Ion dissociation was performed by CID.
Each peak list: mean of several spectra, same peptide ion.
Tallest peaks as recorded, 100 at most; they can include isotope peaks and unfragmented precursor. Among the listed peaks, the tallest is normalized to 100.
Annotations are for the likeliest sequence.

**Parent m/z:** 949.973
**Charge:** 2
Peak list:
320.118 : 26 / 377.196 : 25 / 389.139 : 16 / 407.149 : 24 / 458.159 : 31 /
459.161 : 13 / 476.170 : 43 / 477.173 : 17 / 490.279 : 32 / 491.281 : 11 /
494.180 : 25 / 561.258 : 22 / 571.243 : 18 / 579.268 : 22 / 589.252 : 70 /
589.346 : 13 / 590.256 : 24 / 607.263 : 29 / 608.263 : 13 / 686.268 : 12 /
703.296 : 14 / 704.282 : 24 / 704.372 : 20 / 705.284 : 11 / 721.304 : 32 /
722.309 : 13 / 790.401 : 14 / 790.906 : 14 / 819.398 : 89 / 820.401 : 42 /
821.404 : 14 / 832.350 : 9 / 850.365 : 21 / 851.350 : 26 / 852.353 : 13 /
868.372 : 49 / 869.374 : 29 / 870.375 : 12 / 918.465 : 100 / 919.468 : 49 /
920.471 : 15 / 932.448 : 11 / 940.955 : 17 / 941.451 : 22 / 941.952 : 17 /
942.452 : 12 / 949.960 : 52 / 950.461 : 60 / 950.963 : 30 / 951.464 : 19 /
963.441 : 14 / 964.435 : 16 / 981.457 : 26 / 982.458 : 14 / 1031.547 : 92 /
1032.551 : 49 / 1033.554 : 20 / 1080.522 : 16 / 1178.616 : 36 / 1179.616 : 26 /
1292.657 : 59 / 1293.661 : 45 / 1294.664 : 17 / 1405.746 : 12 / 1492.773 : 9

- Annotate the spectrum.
  * 377.196 = y3 +ETK
* 490.279 = y4 +L
* 589.346 = y5 +V
* 704.372 = y6 +D
* 819.398 = y7 +D
* 918.465 = y8 +V
* 1031.547 = y9 +L
* 1178.616 = y10 +F
* 1292.657 = y11 +N
* 1405.746 = y12 +I
* 1492.773 = y13 +S
* 790.401 = y14(2+) +S
* 320.118 = b3 +DGF
* 407.149 = b4 +S
* 494.180 = b5 +S
* 607.263 = b6 +I
* 721.304 = b7 +N
* 868.372 = b8 +F
* 981.457 = b9 +L
* 1080.522 = b10 +V
* 389.139 = b4-H2O
* 476.170 = b5-H2O
* 589.252 = b6-H2O
* 703.296 = b7-H2O
* 704.282 = b7-NH3
* 850.365 = b8-H2O
* 851.350 = b8-NH3
* 963.441 = b9-H2O
* 964.435 = b9-NH3
* 579.268 = a6
* 940.955 = precursor-H2O(2+)
* 941.451 = precursor-NH3(2+)
* 949.960 = precursor(2+)
* 477.173 = b5-H2O+i
* 491.281 = y4+i
* 590.256 = b6-H2O+i
* 608.263 = b6+i
* 705.284 = b7-NH3+i
* 722.309 = b7+i
* 790.906 = y14(2+)+i
* 820.401 = y7+i
* 821.404 = y7+2i
* 852.353 = b8-NH3+i
* 869.374 = b8+i
* 870.375 = b8+2i
* 919.468 = y8+i
* 920.471 = y8+2i
* 941.952 = precursor-NH3(2+)+i
* 942.452 = precursor-NH3(2+)+2i
* 950.461 = precursor(2+)+i
* 950.963 = precursor(2+)+2i
* 951.464 = precursor(2+)+3i
* 982.458 = b9+i
* 1032.551 = y9+i
* 1033.554 = y9+2i
* 1179.616 = y10+i
* 1293.661 = y11+i
* 1294.664 = y11+2i

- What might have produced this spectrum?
  #1 DGFSSINFLVDDVLETK - 99%

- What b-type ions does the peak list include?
  b3, b4, b5, b6, b7, b8, b9 and b10.

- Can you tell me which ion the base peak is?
  The signal at m/z 918.465 corresponds to y8, namely the last 8 residues (VDDVLETK), charge 1+.

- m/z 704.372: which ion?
  The m/z 704.372 peak is y6, meaning the last 6 residues (DVLETK), charge 1+.

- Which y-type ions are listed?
  y3, y4, y5, y6, y7, y8, y9, y10, y11, y12, y13 and y14.